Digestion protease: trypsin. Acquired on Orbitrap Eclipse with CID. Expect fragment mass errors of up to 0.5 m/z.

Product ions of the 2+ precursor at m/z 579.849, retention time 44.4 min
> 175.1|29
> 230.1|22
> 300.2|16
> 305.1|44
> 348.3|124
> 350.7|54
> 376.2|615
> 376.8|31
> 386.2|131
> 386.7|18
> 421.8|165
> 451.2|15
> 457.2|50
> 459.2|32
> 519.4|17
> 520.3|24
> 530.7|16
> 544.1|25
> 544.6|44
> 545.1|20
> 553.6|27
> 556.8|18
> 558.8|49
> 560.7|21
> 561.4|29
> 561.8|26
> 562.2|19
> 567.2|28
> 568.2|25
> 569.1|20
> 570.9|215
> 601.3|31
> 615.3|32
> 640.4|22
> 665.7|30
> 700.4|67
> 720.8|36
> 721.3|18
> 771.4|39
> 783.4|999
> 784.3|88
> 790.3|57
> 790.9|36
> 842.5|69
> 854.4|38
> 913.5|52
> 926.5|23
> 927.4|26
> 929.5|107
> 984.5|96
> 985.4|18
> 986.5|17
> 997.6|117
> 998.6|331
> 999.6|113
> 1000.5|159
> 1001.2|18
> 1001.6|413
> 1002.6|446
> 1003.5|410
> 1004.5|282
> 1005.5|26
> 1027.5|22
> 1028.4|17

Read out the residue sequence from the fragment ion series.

The precursor's neutral mass is 1157.683 Da, given m/z 579.849 and charge 2+.

Reading from the C-terminal end, the y series starts at water plus a proton (19.018):
y1 175.1: +156.1 = R
y ion 459.2: +284.1 = a gap that fits F + H, or H + M(+15.99), or Q + R (order open)
y ion 615.3: +156.1 = a gap that fits R, or G + V (order open)
y ion 783.4: +168.1 = a gap that fits A + P (order open)
Taking the last y ion from MH+ leaves 375.3 = A with the terminal +304.21

b ions in order from the N-terminus, measured from a proton (1.007):
b1 376.2: +375.2 = A with the terminal +304.21
b ion 601.3: +225.1 = a gap that fits P + Q (order open)
b ion 700.4: +99.1 = V
b ion 771.4: +71.0 = A
b ion 842.5: +71.1 = A
b ion 913.5: +71.0 = A
b ion 984.5: +71.0 = A
From the last b ion to the whole peptide (MH+ - H2O): 156.2 = R

The complement of y 615.3 lies 56.9 from b 601.3: G

These singly charged ions give only part of the sequence: (+304.21)-A[168.1 Da]GVAAAAR.

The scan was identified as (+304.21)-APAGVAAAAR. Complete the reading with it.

- PA: calculated 168.090, observed 168.1
Whole peptide: calculated 1157.684 Da, measured 1157.683.

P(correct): 0.99
Fragment ions: 175.1 -> y1; 459.2 -> y5; 230.1 -> y5++; 615.3 -> y7; 783.4 -> y9; 376.2 -> b1; 601.3 -> b4; 700.4 -> b5; 771.4 -> b6; 842.5 -> b7; 913.5 -> b8; 984.5 -> b9; 348.3 -> a1; 570.9 -> parent-H2O++; 784.3 -> y9 13C; 985.4 -> b9 13C